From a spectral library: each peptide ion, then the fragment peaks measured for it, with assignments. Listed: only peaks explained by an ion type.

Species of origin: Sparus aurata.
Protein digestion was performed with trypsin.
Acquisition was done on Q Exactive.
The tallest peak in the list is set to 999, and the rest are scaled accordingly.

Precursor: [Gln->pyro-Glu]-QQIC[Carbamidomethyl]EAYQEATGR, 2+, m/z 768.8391
133.042 339 C(cam) immonium
136.075 617 Y immonium
158.092 137 y1-NH3
175.118 388 y1
232.139 412 y2
240.097 439 b2
242.149 233 int QI
274.120 139 int IC[Carbamidomethyl]
290.079 653 int C[Carbamidomethyl]E
292.128 198 int YQ
325.185 353 a3
333.188 276 y3
353.180 546 b3
361.115 364 int C[Carbamidomethyl]EA
403.162 162 int IC[Carbamidomethyl]E
404.223 376 y4
533.265 416 y5
642.250 169 b5
644.298 161 y6-NH3
661.323 526 y6
824.384 906 y7
895.421 999 y8
1024.462 620 y9
1184.494 448 y10
Confidence: very strong

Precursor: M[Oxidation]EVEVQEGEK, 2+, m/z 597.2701
84.045 214 E-H2O immonium
84.081 534 K-NH3 immonium
101.071 190 Q immonium
102.055 193 E immonium
104.053 143 M immonium
129.102 999 y1-H2O
130.086 189 y1-NH3
147.112 340 y1
213.086 64 b2-CH4SO
249.088 86 a2
258.144 85 y2-H2O
259.073 63 b2-H2O
277.083 89 b2
333.174 70 y3
376.151 72 b3
565.270 63 p-CH4SO++
590.276 79 y5
689.346 104 y6
818.384 174 y7
917.456 128 y8
Confidence: very strong